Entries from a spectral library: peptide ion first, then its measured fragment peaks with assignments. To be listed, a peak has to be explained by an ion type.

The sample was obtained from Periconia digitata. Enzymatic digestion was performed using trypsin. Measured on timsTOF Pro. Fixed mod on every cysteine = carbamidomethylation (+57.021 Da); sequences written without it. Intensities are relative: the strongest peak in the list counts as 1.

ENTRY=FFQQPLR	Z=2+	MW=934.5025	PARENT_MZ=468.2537
ProductMz,abundance,ion
641.365,1.00,y5
788.435,0.50,y6
513.312,0.29,y4
624.342,0.26,y5-NH3
385.250,0.25,y3
267.145,0.11,a2
495.300,0.07,y4-H2O
771.411,0.06,y6-NH3
386.199,0.06,y6-NH3++
394.717,0.05,y6++
368.226,0.03,y3-NH3
551.253,0.02,b4
648.304,0.02,b5
Match probability: 0.99

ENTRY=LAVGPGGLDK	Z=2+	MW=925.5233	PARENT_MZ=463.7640
ProductMz,abundance,ion
643.335,1.00,y7
742.403,0.83,y8
813.441,0.48,y9
586.313,0.40,y6
489.259,0.04,y5
440.211,0.04,int PGGLD
432.244,0.01,y4
568.306,0.01,y6-H2O
Match probability: 0.99

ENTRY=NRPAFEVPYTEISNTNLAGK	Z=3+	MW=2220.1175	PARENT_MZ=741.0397
ProductMz,abundance,ion
1407.708,1.00,y13
814.418,0.99,b7
804.415,0.83,y8
715.353,0.47,b6
1286.603,0.31,b11-H2O
1304.622,0.28,b11
1046.544,0.25,y10
917.501,0.24,y9
786.412,0.17,y8-H2O
911.461,0.16,b8
709.359,0.14,b12++
717.377,0.13,y7
1148.604,0.13,y11 13C
1389.707,0.12,y13-H2O
1147.601,0.12,y11
2017.980,0.11,b18
644.307,0.10,b11-NH3++
407.714,0.07,b7++
818.409,0.07,y15++
787.403,0.06,y8-NH3
973.972,0.05,b17++
1175.590,0.05,b10
Match probability: 0.99

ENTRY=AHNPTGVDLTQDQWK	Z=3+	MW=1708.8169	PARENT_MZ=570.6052
ProductMz,abundance,ion
792.356,1.00,b8
805.376,0.97,y6
704.336,0.58,y5
578.257,0.27,b6
687.303,0.24,y5-NH3
576.273,0.18,y4
905.446,0.18,b9
494.739,0.17,b10-H2O++
503.760,0.15,b10++
677.327,0.15,b7
387.677,0.14,b8-H2O++
564.939,0.14,p-NH3+++
323.140,0.12,b3
625.294,0.12,b12++
649.337,0.10,a7
521.244,0.10,b5
1033.481,0.09,y8
561.245,0.08,b6-NH3
566.770,0.08,y9++
Match probability: 0.99

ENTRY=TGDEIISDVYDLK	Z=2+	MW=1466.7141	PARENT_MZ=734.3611
ProductMz,abundance,ion
952.494,1.00,y8
839.409,0.95,y7
1467.713,0.73,p
1065.579,0.35,y9
516.228,0.32,b5
752.376,0.27,y6
403.141,0.18,b4
629.309,0.15,b6
1194.634,0.08,y10
538.281,0.08,y4
637.355,0.07,y5
725.350,0.07,p-H2O++
1208.534,0.06,b11
611.306,0.06,b6-H2O
498.217,0.05,b5-H2O
1309.635,0.04,y11
1366.666,0.04,y12
912.419,0.04,b9-H2O
698.327,0.04,b7-H2O
831.371,0.03,b8
Match probability: 0.99